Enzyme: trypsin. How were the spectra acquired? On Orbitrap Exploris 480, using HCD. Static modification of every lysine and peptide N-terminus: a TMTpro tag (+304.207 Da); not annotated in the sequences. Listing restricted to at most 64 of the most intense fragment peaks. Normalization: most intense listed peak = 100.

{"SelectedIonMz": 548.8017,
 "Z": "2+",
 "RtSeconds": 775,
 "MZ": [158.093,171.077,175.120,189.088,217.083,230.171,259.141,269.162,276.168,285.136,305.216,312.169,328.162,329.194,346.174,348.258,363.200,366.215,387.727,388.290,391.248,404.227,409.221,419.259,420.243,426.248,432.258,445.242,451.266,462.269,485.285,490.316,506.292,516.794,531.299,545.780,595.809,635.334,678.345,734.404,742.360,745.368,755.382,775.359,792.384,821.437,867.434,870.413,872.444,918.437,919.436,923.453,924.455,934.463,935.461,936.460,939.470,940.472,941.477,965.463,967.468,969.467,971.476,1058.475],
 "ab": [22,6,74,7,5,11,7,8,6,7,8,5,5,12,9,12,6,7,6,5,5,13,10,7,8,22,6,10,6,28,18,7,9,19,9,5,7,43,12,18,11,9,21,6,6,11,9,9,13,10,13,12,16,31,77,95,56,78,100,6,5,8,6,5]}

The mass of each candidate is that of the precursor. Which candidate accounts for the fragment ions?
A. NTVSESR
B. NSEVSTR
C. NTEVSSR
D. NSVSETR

Pick B, NSEVSTR.

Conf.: 99%
Matched peaks: {"y1-NH3": 158.093, "y1": 175.120, "y2-NH3": 259.141, "y2": 276.168, "intact tag": 305.216, "y3-NH3": 346.174, "y3": 363.200, "b1": 419.259, "y4-NH3": 445.242, "y4": 462.269, "b2": 506.292, "b3": 635.334, "y6": 678.345, "b4": 734.404, "b5": 821.437}
Probable second peptide in the scan: RPTDDSNQPPGR, charge 3, m/z 548.62; its peaks: y3 329.194, y4 426.248, y7 755.382, y8 870.413